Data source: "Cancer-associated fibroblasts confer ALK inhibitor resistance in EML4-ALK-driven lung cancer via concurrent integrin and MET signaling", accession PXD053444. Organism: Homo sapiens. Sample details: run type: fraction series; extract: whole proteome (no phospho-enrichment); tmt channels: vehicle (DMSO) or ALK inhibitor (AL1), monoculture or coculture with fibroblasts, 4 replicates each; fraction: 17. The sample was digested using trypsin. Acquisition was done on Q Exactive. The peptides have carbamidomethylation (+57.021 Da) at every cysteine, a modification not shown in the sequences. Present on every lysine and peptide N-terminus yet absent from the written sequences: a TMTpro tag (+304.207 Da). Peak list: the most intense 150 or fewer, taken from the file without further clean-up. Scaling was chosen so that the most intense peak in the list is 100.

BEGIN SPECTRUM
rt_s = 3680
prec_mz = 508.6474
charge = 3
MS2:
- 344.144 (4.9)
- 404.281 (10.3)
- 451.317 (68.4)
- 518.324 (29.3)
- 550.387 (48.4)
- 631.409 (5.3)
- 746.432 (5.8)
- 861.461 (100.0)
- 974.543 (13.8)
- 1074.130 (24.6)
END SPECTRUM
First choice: VNIDDLVK [99%]
Theoretical neutral mass: 1522.9216 Da
Share of listed intensity explained: 92%
Taxon: Homo sapiens
Precursor neutral mass: 1522.920 Da
Order not fixed by the main ion series: none
Peak identities:
344.14 → int IDD
404.28 → b1
451.32 → y1
518.32 → b2
550.39 → y2
631.41 → b3
746.43 → b4
861.46 → b5
974.54 → b6